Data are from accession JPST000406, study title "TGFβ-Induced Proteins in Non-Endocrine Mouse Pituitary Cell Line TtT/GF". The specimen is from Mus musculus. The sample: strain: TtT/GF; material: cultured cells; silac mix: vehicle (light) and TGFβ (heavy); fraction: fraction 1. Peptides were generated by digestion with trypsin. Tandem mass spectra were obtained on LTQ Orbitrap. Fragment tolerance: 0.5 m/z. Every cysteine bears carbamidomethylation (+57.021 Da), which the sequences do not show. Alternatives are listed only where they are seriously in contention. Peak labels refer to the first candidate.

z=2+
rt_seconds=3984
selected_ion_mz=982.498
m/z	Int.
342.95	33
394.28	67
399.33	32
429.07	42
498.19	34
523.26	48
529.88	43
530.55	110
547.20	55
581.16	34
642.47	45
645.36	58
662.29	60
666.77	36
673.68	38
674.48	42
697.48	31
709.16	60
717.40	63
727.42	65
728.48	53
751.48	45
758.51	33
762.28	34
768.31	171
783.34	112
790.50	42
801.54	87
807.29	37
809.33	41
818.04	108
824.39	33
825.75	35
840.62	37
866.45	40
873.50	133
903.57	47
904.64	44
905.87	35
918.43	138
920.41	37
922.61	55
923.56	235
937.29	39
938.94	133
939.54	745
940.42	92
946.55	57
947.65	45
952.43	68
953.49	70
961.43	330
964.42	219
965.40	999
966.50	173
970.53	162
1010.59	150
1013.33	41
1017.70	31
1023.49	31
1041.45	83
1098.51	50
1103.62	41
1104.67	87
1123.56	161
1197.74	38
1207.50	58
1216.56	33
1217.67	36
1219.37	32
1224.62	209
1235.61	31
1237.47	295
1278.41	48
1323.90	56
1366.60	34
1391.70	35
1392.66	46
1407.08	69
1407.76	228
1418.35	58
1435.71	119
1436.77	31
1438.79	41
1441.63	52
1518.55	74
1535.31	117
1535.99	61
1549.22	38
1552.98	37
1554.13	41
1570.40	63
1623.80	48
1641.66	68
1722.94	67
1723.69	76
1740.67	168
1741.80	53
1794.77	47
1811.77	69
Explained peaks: 394.28 is y4; 523.26 is y5; 751.48 is y7; 866.45 is y8; 923.56 is y9; 1123.56 is y11; 1237.47 is y12; 1407.76 is y14; 768.31 is y15 2+; 818.04 is y16 2+; 727.42 is b7; 970.53 is b9; 1041.45 is b10; 1098.51 is b11; 1441.63 is b14; 1641.66 is b16; 1740.67 is b17; 1811.77 is b18; 824.39 is b8-NH3; 952.43 is b9-H2O; 953.49 is b9-NH3; 1023.49 is b10-H2O; 1623.80 is b16-H2O; 1722.94 is b17-H2O; 1794.77 is b18-NH3; 1741.80 is b17 M+1
Candidate: DTLVQGLNEAGDDLEAVAK[+6.0201] (confidence 0.99)
Modified residues: a heavy SILAC label on K19
Formula: C76[13C]6H136N22O33
Matched intensity: 28%
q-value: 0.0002
Protein match: eIF5-mimic protein 1 (Bzw2, Q91VK1)
Protein positions: 32-50
Protein's organism: Mus musculus
Stretches of unproven order: D1-L3, G6-L7, D13-L14